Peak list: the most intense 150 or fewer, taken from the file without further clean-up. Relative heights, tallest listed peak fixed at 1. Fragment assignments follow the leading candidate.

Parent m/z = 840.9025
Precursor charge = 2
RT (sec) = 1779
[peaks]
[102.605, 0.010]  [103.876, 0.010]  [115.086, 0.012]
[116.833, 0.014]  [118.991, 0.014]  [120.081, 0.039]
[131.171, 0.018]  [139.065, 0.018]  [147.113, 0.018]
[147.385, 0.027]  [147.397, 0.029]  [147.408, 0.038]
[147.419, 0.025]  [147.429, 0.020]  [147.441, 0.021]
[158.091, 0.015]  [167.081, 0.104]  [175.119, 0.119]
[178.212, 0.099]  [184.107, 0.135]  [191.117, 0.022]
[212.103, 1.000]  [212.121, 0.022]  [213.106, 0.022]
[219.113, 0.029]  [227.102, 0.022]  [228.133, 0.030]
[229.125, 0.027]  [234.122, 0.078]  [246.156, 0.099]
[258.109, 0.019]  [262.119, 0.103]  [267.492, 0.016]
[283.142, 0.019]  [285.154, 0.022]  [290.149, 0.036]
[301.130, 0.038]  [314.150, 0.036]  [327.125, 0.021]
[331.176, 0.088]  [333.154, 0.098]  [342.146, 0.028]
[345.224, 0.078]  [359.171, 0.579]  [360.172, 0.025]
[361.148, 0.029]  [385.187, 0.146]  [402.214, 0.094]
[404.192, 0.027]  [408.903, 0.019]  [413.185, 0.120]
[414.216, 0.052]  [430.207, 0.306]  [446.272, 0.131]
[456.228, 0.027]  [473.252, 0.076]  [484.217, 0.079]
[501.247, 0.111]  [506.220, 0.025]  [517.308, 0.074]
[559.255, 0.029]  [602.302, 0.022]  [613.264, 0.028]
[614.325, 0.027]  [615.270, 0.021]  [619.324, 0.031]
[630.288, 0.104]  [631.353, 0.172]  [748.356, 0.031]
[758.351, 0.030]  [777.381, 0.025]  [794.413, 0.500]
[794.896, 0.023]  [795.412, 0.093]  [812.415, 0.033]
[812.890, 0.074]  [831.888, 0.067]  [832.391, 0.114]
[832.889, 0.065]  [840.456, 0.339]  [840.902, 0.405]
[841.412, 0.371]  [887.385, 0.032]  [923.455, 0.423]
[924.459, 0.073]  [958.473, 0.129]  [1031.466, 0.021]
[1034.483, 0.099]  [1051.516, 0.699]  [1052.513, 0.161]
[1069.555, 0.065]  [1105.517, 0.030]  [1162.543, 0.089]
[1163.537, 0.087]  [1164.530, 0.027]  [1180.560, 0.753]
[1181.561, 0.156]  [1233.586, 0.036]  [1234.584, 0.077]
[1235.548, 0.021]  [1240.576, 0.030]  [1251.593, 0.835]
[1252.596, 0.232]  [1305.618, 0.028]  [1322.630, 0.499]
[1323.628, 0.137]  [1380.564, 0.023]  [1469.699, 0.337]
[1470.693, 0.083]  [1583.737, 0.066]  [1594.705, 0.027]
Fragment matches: 120.081 imm. F; 158.091 y1-NH3; 175.119 y1; 184.107 a2; 191.117 int FA-CO; 212.103 b2; 213.106 b2 iso1; 219.113 int FA; 234.122 int NF-CO; 246.156 y2; 258.109 int EQ; 262.119 int NF; 290.149 int FAA; 331.176 a3; 333.154 int NFA; 342.146 b3-NH3; 345.224 y3; 359.171 b3; 360.172 b3 iso1; 402.214 a4; 404.192 int NFAA; 413.185 b4-NH3; 430.207 b4; 446.272 y4; 473.252 a5; 484.217 b5-NH3; 501.247 b5; 517.308 y5; 613.264 b6-NH3; 614.325 y6-NH3; 630.288 b6; 631.353 y6; 758.351 b7; 777.381 y7-NH3; 794.413 y7; 795.412 y7 iso1; 831.888 precursor-H2O^2; 832.391 precursor-NH3^2; 832.889 precursor-NH3^2 iso1; 840.902 precursor^2; 841.412 precursor^2 iso1; 887.385 b8; 923.455 y8; 924.459 y8 iso1; 1034.483 y9-NH3; 1051.516 y9; 1052.513 y9 iso1; 1162.543 y10-H2O; 1163.537 y10-H2O iso1; 1164.530 y10-H2O iso2; 1180.560 y10; 1181.561 y10 iso1; 1233.586 y11-H2O; 1251.593 y11; 1252.596 y11 iso1; 1322.630 y12; 1323.628 y12 iso1; 1469.699 y13; 1470.693 y13 iso1; 1583.737 y14
Ranking:
* PNFAAEQEYNATVAR	0.99
Modifications: none | Calculated monoisotopic mass: 1679.7903 Da | Error: +0.1 ppm | Intensity explained: 83% | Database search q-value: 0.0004 | Precursor neutral mass: 1679.790 Da | Specificity: one end was not made by the enzyme | Stretches of unproven order: none

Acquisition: Acquired on Orbitrap Fusion ETD with HCD. No biological sample was used; the peptides were synthesised.